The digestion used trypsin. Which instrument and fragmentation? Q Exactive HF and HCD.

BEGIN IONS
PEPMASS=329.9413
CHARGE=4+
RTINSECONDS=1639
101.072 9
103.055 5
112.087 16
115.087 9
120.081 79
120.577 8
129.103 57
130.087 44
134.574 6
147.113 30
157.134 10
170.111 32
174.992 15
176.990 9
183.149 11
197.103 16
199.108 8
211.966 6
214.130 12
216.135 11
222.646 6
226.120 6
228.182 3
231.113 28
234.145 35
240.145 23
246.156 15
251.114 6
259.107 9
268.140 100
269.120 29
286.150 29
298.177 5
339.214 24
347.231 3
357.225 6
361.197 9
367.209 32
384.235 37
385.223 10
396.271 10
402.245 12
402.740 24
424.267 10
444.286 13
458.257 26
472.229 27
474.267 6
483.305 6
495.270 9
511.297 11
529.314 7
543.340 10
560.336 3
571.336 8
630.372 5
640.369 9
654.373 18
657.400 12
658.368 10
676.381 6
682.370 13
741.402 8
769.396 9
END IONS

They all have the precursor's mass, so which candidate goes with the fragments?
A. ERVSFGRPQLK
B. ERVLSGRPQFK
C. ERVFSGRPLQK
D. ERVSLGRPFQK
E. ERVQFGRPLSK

E, peptide ERVQFGRPLSK.

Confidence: 0.99
Fragment ions: Imm-Q = 101.072, Imm-R-NH3 = 112.087, Imm-F = 120.081, y1-H2O = 129.103, y1-NH3 = 130.087, b2-H2O(2+) = 134.574, y1 = 147.113, y4-NH3(2+) = 214.130, y2-H2O = 216.135, y4(2+) = 222.646, y2 = 234.145, b2-H2O = 268.140, b2-NH3 = 269.120, b2 = 286.150, int. PLS = 298.177, y3 = 347.231, a3 = 357.225, int. FGR = 361.197, b3-H2O = 367.209, int. RVQ = 384.235, b3 = 385.223, y7(2+) = 402.740, int. GRPL = 424.267, y4 = 444.286, y8-NH3(2+) = 458.257, b4-H2O = 495.270, y6-NH3 = 640.369, y6 = 657.400